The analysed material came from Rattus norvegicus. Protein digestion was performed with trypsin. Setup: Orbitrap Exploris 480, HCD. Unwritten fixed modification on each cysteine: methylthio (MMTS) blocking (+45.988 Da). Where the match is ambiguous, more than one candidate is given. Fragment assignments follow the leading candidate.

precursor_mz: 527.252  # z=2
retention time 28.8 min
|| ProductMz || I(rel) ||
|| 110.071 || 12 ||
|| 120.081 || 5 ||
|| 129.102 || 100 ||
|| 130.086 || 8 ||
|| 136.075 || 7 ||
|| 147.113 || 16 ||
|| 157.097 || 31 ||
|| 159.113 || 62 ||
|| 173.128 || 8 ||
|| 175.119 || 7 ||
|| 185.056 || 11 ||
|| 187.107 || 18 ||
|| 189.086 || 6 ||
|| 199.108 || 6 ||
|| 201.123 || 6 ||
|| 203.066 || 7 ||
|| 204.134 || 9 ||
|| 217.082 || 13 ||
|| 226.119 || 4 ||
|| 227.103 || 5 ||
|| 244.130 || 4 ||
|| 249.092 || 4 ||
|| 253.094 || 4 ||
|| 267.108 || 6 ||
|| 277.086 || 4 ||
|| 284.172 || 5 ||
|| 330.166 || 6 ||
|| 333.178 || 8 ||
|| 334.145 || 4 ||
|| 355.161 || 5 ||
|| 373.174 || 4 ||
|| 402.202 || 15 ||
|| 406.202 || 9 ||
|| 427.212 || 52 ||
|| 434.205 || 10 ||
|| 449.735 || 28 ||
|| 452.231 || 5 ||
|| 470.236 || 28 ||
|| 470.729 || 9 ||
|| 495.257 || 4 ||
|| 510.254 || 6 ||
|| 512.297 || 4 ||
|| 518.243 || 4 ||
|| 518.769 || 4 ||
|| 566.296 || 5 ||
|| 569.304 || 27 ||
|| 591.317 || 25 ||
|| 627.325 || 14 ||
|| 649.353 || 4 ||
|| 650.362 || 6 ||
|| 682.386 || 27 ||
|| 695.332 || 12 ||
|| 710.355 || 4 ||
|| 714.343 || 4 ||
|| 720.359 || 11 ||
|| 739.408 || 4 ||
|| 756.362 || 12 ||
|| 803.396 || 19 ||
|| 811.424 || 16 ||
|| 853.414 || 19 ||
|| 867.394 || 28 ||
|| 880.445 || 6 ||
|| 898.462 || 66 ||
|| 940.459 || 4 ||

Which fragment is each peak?
147.113: y1
591.317: y5
720.359: y6
867.394: y7
434.205: y7^2
187.107: b2
334.145: b3
129.102: y1-H2O
130.086: y1-NH3
803.396: y7-CH4SO
402.202: y7-CH4SO^2
159.113: a2
518.243: p-H2O^2

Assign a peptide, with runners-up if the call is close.
SVM(+15.99)EPM(+15.99)SLK (0.98)

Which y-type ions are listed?
y1, y5, y6 and y7.

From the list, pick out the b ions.
b2 and b3.

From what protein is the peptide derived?
3-hydroxyanthranilate 3,4-dioxygenase (Haao, P46953), residues 176 to 184.

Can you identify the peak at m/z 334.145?
The signal at m/z 334.145 is annotated b3: the first 3 residues (SVM), charge 1+.